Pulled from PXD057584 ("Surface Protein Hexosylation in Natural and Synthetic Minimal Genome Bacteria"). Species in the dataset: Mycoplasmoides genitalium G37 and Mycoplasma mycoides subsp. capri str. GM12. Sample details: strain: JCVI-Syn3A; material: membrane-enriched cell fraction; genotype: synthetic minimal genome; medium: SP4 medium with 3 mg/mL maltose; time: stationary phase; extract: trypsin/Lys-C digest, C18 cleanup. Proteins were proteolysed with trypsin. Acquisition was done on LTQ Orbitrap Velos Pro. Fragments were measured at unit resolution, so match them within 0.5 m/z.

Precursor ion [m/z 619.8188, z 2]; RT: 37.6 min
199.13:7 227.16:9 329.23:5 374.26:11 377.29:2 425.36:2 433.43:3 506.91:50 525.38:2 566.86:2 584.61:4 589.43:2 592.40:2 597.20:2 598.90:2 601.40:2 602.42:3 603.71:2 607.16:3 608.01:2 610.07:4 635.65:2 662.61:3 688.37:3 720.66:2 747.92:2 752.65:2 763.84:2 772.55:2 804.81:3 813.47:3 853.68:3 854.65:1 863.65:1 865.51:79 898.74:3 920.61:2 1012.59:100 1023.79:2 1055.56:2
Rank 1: IIFPEVDYDK
P(correct): 50%
Peak annotations: 865.51: y7, 433.43: y7++, 1012.59: y8, 506.91: y8++, 227.16: b2, 374.26: b3, 199.13: a2